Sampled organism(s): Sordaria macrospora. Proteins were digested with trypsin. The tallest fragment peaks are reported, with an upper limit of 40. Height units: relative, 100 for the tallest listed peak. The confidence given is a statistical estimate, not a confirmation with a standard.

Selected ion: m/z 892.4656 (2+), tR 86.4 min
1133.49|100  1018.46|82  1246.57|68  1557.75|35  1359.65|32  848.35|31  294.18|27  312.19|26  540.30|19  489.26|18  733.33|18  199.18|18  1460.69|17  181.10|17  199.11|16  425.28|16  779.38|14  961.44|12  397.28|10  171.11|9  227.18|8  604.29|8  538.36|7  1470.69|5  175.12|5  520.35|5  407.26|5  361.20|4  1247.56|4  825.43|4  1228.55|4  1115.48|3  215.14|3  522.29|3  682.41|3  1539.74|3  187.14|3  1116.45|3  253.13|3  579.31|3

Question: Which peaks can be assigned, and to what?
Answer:
| m/z | ion |
|---|---|
| 171.11 | internal-GL |
| 175.12 | y1 |
| 181.10 | internal-PT-H2O |
| 187.14 | internal-TL-CO |
| 199.11 | internal-PT |
| 199.18 | a2 |
| 215.14 | internal-TL |
| 227.18 | b2 |
| 294.18 | internal-LPT-H2O |
| 312.19 | internal-LPT |
| 361.20 | y2 |
| 397.28 | a4 |
| 407.26 | b4-H2O |
| 425.28 | b4 |
| 489.26 | y3 |
| 520.35 | b5-H2O |
| 538.36 | b5 |
| 540.30 | internal-PTLLD |
| 604.29 | y4 |
| 733.33 | y5 |
| 779.38 | y13^2+ |
| 848.35 | y6 |
| 961.44 | y7 |
| 1018.46 | y8 |
| 1115.48 | y9-H2O |
| 1116.45 | y9-NH3 |
| 1133.49 | y9 |
| 1228.55 | y10-H2O |
| 1246.57 | y10 |
| 1359.65 | y11 |
| 1460.69 | y12 |
| 1539.74 | y13-H2O |
| 1557.75 | y13 |

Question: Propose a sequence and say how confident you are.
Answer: ILPTLLDGLDEDQWR (very high, 99%)

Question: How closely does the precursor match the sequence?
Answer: Calculated m/z: 892.4649; error: +0.8 ppm.

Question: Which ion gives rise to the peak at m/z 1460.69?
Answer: The signal at m/z 1460.69 corresponds to y12, namely the last 12 residues (TLLDGLDEDQWR), charge 1+.

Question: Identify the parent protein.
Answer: eIF-2-alpha kinase activator GCN1 (SMACR_07644, A0A8S8ZWV6), residues 1493 to 1507.

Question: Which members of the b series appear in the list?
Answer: b2, b4 and b5.